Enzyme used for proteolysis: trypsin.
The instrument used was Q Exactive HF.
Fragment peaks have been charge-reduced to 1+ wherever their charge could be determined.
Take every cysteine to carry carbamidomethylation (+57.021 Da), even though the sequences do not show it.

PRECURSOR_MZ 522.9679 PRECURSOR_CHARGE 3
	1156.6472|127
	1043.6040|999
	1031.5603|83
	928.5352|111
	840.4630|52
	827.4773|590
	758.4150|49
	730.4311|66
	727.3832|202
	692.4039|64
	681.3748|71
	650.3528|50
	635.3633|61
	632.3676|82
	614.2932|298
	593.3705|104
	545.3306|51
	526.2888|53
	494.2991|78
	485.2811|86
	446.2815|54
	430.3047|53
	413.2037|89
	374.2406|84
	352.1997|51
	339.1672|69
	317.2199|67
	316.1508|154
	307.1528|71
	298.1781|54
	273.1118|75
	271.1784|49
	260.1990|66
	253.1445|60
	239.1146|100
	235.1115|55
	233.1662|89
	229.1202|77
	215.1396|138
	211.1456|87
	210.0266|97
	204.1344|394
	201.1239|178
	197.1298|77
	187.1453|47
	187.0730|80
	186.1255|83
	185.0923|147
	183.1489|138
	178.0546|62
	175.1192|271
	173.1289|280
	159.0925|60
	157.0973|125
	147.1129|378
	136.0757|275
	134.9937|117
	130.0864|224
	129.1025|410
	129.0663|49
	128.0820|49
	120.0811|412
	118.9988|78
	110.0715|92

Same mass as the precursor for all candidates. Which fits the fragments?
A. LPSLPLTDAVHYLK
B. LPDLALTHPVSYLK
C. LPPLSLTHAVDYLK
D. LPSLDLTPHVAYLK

Final answer: D, LPSLDLTPHVAYLK. The b and y ion matches total 7 for A, 3 for B, 3 for C and 12 for D.

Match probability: 0.99
Fragment ions: 110.07 [H immonium]; 129.10 [y1-H2O]; 130.09 [y1-NH3]; 136.08 [Y immonium]; 147.11 [y1]; 183.15 [a2]; 211.15 [b2]; 260.20 [y2]; 298.18 [b3]; 316.15 [internal SLD]; 413.20 [internal PSLD]; 494.30 [y4]; 526.29 [b5]; 593.37 [y5]; 635.36 [y11++]; 681.37 [internal PHVAYL]; 730.43 [y6]; 827.48 [y7]; 928.54 [y8]; 1156.65 [y10]